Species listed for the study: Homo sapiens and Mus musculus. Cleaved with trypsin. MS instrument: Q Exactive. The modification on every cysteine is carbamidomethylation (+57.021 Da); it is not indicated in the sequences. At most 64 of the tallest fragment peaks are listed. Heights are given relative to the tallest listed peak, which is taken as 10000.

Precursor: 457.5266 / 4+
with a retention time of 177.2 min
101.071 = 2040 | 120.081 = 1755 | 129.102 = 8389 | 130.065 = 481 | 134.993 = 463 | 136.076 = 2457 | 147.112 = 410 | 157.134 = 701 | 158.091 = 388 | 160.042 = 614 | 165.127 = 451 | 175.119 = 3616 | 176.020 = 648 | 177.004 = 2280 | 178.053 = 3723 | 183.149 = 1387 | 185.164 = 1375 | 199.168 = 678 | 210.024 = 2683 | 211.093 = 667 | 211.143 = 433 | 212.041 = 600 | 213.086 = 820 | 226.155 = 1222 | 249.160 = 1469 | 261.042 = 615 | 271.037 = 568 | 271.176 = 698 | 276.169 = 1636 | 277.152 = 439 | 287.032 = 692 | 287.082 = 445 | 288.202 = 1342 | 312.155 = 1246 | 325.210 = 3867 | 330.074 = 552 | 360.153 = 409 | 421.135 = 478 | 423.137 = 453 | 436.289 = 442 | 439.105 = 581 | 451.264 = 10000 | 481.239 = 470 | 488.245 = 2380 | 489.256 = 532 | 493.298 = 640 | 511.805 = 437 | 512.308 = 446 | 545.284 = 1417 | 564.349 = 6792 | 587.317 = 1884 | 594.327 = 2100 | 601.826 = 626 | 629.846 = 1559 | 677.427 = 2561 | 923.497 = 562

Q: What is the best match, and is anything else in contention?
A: KFPDVPKPLQILYIR (0.99)

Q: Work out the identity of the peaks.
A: imm. Q at 101.071 | imm. F at 120.081 | imm. Y at 136.076 | y1-NH3 at 158.091 | y1 at 175.119 | PL-CO internal at 183.149 | PL internal at 211.143 | PD internal at 213.086 | PK internal at 226.155 | LY-CO internal at 249.160 | y2-NH3 at 271.176 | b2 at 276.169 | LY internal at 277.152 | y2 at 288.202 | PDV internal at 312.155 | FPD internal at 360.153 | PKPL internal at 436.289 | y3 at 451.264 | b4 at 488.245 | b9^2 at 511.805 | b9^2 13C at 512.308 | y4 at 564.349 | b5 at 587.317 | y5 at 677.427

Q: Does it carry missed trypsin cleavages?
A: The enzyme failed to cut after K1, giving a count of 1.